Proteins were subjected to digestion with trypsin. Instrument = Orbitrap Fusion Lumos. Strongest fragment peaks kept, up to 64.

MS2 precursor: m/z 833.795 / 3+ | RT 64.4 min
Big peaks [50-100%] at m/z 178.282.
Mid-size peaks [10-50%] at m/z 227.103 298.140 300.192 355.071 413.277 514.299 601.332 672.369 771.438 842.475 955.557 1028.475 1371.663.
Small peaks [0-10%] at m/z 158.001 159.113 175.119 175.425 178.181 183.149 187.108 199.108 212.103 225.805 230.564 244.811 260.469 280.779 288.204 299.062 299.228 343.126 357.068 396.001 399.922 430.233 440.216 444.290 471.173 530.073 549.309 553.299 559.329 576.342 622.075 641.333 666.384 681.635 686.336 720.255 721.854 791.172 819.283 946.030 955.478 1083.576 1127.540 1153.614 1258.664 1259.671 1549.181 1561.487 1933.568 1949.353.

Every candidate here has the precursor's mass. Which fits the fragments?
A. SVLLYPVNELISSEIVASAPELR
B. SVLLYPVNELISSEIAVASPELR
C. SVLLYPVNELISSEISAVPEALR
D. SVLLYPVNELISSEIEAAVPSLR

B, i.e. SVLLYPVNELISSEIAVASPELR.

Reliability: 0.99
What each peak is:
672.37,y6+
601.33,y5+
842.48,y8+
300.19,b3+
771.44,y7+
955.56,y9+
514.30,y4+
413.28,b4+
187.11,b2+
1259.67,y12+ isotope
576.34,b5+
1258.66,y12+
1153.61,y11-H2O+
553.30,int(PVNEL)
175.12,y1+
666.38,int(PVNELI)
440.22,int(PVNE)
288.20,y2+
159.11,a2+